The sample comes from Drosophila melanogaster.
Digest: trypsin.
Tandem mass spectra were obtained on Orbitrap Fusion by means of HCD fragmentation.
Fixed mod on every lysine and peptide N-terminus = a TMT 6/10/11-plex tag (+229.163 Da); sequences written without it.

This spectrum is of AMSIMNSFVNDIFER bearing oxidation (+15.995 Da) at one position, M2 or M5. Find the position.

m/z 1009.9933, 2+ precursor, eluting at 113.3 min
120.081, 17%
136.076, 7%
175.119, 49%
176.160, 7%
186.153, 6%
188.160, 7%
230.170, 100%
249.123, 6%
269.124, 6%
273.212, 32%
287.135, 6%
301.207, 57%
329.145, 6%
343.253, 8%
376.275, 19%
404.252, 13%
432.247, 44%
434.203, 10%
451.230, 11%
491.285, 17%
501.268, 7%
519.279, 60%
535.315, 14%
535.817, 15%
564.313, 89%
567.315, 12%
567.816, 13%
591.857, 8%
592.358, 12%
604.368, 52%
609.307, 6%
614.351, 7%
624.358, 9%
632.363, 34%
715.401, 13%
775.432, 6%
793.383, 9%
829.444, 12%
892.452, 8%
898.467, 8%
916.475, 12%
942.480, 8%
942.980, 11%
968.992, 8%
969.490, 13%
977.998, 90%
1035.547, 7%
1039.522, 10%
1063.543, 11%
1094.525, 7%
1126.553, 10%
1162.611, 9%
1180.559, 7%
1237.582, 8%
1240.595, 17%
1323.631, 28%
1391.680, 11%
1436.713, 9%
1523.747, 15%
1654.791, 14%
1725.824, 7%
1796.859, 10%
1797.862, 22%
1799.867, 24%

Ion(s) b2 at 432.247, b3 at 519.279 and b4 at 632.363: match for M5, no match for M2. The site is M5, that is, AMSIM[Oxidation]NSFVNDIFER.

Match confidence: high, 99%
Peak identities:
  175.119 y1
  451.230 y3
  564.313 y4
  793.383 y6
  892.452 y7
  1039.522 y8
  1126.553 y9
  1240.595 y10
  301.207 b1
  432.247 b2
  519.279 b3
  632.363 b4
  287.135 y2-NH3
  434.203 y3-NH3
  1436.713 y12-CH4SO
  1523.747 y13-CH4SO
  1654.791 y14-CH4SO
  501.268 b3-H2O
  614.351 b4-H2O
  715.401 b5-CH4SO
  829.444 b6-CH4SO
  916.475 b7-CH4SO
  1063.543 b8-CH4SO
  1162.611 b9-CH4SO
  1323.631 b10-NH3
  1391.680 b11-CH4SO
  273.212 a1
  404.252 a2
  491.285 a3
  604.368 a4
  977.998 parent-CH4SO^2
  329.145 int(VND)
  120.081 immonium F
  230.170 tag ion